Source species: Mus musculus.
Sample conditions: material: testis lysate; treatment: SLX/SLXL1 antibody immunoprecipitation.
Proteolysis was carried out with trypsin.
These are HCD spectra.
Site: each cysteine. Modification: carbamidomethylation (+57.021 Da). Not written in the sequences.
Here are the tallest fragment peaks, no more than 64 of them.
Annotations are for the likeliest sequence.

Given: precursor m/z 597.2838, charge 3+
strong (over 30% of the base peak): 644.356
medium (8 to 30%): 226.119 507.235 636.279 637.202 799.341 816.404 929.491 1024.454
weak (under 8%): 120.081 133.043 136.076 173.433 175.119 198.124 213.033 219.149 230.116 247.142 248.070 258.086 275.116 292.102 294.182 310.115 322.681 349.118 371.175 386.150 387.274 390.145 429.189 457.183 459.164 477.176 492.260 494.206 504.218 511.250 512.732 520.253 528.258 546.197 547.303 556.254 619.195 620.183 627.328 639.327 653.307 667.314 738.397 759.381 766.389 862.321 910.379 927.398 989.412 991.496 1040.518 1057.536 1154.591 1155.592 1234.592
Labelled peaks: y_1 = 175.119, y_4 = 507.235, y_5 = 636.279, y_6 = 799.341, y_7 = 927.398, y_8 = 1024.454, y_8 2+ = 512.732, y_10 = 1234.592, b_2 = 247.142, b_5 = 556.254, b_6 = 653.307, b_7 = 766.389, b_9 = 991.496, y_7-NH3 = 910.379, y_8-NH3 2+ = 504.218, a_2 = 219.149, a_5 = 528.258, a_7 = 738.397, int GDH = 310.115, int FGDH = 457.183, Imm-F = 120.081, Imm-Y = 136.076
First choice: VFGDHPIPQYEMNSR - confident
Mods: none
Monoisotopic mass: 1788.8254 Da
Precursor error: +2.4 ppm
Intensity explained: 30%
Source protein: HAUS augmin-like complex subunit 1 (Haus1, Q8BHX1)
Protein positions: 18-32